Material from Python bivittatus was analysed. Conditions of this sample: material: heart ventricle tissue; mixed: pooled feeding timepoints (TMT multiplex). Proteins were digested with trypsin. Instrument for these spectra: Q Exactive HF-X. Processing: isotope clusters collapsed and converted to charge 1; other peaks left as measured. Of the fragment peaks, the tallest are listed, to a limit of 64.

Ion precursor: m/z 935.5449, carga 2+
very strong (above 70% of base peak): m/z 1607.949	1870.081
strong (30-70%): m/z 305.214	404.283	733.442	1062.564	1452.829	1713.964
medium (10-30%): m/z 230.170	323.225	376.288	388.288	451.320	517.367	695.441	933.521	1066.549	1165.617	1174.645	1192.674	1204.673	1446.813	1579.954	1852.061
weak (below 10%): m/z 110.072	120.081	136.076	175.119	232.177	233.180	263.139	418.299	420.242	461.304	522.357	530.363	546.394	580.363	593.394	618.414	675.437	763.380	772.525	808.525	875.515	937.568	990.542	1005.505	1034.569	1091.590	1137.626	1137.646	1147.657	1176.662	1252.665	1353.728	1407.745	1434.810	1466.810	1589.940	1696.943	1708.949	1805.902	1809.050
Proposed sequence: (tmtpro)-VITDAEELK(tmtpro)PF [99%]
Mods: a TMTpro tag on the N-terminus and a TMTpro tag on K9
Molecular formula: C74[13C]14H142N14[15N]4O25
Theoretical neutral mass: 1869.0745 Da
Share of listed intensity explained: 53%
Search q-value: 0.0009
Protein: D-2-hydroxyglutarate dehydrogenase, mitochondrial (D2HGDH, A0A9F5J7K6)
Location: 153-163
Taxon: Python bivittatus
Specificity: one end was not made by the enzyme
Marked peaks: F immonium 120.081, y2 263.139, tag ion 305.214, a1 376.288, b1 404.283, b2 517.367, b3 618.414, ELK(tmtpro) internal 675.437, y3 695.441, b4 733.442, y4 808.525, b6 933.521, y5 937.568, a7 1034.569, b7 1062.564, y7 1137.646, y8 1252.665, y9 1353.728, y10 1466.810, a9 1579.954, b9-H2O 1589.940, b9 1607.949, precursor 1870.081